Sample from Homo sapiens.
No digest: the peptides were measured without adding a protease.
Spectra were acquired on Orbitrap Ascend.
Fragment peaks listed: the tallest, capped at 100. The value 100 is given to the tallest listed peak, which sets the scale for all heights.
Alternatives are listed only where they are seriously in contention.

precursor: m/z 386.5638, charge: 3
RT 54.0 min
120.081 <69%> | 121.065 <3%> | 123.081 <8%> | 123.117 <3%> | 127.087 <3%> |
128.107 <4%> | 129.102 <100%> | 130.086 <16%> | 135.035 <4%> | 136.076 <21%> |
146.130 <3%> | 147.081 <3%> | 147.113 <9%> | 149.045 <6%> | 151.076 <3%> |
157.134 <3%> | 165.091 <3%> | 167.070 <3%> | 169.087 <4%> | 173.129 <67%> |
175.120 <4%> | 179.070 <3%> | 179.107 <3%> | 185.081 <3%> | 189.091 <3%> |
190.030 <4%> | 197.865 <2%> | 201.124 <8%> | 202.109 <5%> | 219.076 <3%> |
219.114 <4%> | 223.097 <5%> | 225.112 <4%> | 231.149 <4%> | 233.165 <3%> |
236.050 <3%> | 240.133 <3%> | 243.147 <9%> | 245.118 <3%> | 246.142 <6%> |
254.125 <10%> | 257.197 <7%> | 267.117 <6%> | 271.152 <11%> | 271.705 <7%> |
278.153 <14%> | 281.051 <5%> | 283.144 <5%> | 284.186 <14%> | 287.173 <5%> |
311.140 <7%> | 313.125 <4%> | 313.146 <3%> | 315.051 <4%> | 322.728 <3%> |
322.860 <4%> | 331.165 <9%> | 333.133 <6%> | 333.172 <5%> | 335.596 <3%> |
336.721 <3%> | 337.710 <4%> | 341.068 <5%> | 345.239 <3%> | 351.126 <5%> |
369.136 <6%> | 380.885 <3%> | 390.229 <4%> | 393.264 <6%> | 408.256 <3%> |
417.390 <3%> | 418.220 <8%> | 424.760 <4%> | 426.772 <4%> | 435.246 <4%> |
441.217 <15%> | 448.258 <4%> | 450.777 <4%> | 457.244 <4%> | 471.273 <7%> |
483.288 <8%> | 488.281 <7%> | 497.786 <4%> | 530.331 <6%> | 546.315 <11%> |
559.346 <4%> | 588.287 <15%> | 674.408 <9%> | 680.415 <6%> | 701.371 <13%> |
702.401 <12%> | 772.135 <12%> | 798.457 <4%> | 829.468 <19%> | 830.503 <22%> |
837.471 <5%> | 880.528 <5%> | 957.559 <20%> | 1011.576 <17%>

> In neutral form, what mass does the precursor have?
1156.670 Da, the result of (m/z minus 1.00728) times 3.

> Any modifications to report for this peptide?
No.

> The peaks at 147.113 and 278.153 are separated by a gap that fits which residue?
Observed 131.040, residue mass 131.040, matched to methionine (M).

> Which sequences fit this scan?
SIKKIFYMK
Match probability: 99%

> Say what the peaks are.
y(1)-18 129.102; Imm-F 120.081; a(2) 173.129; Imm-Y 136.076; y(7) 957.559; y(6) 829.468; b(8) 1011.576; y(1)-17 130.086; y(3) 441.217; y(4) 588.287; y(2) 278.153; y(5) 701.371; y(1) 147.113; b(2) 201.124; b(7) 880.528; p-17(3+) 380.885
Further peaks fit a co-eluting peptide: NRFKGVKYF, 3+, precursor 386.89. Ions: b(2) 271.152; b(3) 418.220; y(3) 457.244; b(4) 546.315; b(7) 830.503